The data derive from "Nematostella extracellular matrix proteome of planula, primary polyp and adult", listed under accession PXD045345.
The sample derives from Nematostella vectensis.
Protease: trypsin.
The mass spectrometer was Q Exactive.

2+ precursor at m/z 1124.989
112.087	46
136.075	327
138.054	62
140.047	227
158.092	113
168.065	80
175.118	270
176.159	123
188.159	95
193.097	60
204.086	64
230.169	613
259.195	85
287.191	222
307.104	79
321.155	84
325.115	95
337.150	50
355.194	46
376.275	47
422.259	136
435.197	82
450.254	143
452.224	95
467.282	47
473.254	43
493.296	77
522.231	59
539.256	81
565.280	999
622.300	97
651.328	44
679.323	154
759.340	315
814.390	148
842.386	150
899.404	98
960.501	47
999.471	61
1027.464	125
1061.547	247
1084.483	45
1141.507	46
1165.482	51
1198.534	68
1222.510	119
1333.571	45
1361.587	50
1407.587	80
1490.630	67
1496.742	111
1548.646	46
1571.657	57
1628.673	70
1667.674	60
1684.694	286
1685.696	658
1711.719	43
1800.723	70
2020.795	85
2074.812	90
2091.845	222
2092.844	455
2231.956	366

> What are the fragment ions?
[(175.12, "y1"), (452.22, "y4"), (539.26, "y5"), (759.34, "y7"), (1165.48, "y11"), (1222.51, "y12"), (1407.59, "y14"), (1684.69, "y17"), (287.19, "b1"), (450.25, "b2"), (565.28, "b3"), (622.30, "b4"), (679.32, "b5"), (842.39, "b6"), (899.40, "b7"), (1027.46, "b8"), (1084.48, "b9"), (1141.51, "b10"), (1198.53, "b11"), (1361.59, "b12"), (1490.63, "b13"), (158.09, "y1-17"), (321.16, "y2-17"), (435.20, "y4-17"), (522.23, "y5-17"), (1667.67, "y17-17"), (259.20, "a1"), (422.26, "a2"), (651.33, "a5"), (814.39, "a6"), (999.47, "a8"), (112.09, "imm(R-17)"), (136.08, "imm(Y)"), (230.17, "cleaved tag")]

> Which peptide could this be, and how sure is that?
[TMT6plex]-GYDGGYGQGGGYEGYSGGYR
Est. probability: 0.99
Alternative assignments: none

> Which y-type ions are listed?
y1, y4, y5, y7, y11, y12, y14 and y17.